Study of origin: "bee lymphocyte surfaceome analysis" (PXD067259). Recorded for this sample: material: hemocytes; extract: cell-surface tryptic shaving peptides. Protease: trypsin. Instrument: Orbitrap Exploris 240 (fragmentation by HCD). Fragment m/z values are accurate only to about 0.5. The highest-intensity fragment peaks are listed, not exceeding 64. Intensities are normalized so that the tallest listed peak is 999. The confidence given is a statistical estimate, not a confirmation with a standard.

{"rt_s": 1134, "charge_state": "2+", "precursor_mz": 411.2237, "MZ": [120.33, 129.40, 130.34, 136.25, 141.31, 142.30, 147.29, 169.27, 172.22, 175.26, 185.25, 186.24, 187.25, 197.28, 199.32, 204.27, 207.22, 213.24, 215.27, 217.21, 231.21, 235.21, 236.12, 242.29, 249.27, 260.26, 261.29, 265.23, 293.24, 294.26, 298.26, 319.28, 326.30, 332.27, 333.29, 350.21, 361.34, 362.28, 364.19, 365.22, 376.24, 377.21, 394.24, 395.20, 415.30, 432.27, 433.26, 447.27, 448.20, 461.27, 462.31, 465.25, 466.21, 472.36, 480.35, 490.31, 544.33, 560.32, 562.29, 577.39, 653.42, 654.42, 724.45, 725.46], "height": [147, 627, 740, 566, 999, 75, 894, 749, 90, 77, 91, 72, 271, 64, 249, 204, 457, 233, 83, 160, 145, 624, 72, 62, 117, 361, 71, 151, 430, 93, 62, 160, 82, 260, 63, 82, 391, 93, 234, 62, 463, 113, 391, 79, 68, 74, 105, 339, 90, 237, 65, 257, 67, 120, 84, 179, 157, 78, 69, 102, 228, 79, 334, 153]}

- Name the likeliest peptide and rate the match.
  1. PAYETIK - confident

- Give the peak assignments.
  147.29 y1
260.26 y2
361.34 y3
490.31 y4
653.42 y5
724.45 y6
169.27 b2
332.27 b3
461.27 b4
562.29 b5
242.29 y2-H2O
472.36 y4-H2O
544.33 b5-H2O
141.31 a2
433.26 a4
136.25 imm(Y)
362.28 y3 isotope
462.31 b4 isotope
654.42 y5 isotope
725.46 y6 isotope